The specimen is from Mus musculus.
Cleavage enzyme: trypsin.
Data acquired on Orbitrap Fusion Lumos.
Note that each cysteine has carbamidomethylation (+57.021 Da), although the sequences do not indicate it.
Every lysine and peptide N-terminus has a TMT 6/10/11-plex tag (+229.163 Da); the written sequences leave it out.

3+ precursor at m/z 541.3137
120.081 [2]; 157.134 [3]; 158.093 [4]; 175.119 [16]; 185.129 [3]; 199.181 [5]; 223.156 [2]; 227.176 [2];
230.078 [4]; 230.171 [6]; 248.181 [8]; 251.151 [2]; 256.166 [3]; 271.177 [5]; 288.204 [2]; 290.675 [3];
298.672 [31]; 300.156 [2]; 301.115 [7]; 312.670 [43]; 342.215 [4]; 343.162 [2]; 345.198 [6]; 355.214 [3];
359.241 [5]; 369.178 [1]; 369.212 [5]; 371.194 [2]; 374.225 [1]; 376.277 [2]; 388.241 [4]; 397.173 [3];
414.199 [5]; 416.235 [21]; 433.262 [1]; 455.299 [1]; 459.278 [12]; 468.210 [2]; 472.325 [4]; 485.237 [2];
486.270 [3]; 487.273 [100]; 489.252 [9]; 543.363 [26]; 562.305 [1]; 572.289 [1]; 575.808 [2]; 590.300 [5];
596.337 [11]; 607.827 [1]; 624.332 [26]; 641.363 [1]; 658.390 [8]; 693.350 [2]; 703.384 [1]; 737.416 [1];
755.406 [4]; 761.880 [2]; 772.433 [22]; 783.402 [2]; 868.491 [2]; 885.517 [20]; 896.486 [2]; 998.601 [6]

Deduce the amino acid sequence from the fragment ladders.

Precursor m/z = 541.3137, charge = 3+, neutral mass = 1620.919 Da.

y ladder from the C-terminus, baseline water + proton = 19.018:
y1 175.119: +156.101 = R
y2 288.204: +113.085 = L/I
y3 359.241: +71.037 = A
y4 472.325: +113.084 = L/I
y5 543.363: +71.038 = A
y6 658.390: +115.027 = D
y7 772.433: +114.043 = N
y8 885.517: +113.084 = L/I
y9 998.601: +113.084 = L/I
Step from the last y ion to MH+: 623.33 = residues not identified by this step

We read the b series from the N-terminus, starting from a proton (1.007):
b1 345.198: +344.191 = D with the terminal +229.16
b2 416.235: +71.037 = A
b3 487.273: +71.038 = A
b4 624.332: +137.059 = H
b5 737.416: +113.084 = L/I

Spectrum assigned to DAAHLLNDALAIR (calc. 1620.915 Da). The ladders do not distinguish L from I.

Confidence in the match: near certain
Assigned peaks:
157.134  int. AL-CO
158.093  y(1)-NH3
175.119  y(1)
185.129  int. AL
199.181  int. LL-CO
223.156  int. HL-CO
227.176  int. LL
230.078  int. ND
230.171  cleaved tag
251.151  int. HL
256.166  int. ALA
271.177  y(2)-NH3
288.204  y(2)
300.156  int. DAL
301.115  int. NDA
312.670  b(4)++
342.215  y(3)-NH3
343.162  int. LND
345.198  b(1)
359.241  y(3)
369.212  b(5)++
371.194  int. DALA
388.241  a(2)
414.199  int. LNDA
416.235  b(2)
455.299  y(4)-NH3
459.278  a(3)
472.325  y(4)
487.273  b(3)
543.363  y(5)
575.808  b(9)++
596.337  a(4)
624.332  b(4)
641.363  y(6)-NH3
658.390  y(6)
737.416  b(5)
755.406  y(7)-NH3
772.433  y(7)
868.491  y(8)-NH3
885.517  y(8)
998.601  y(9)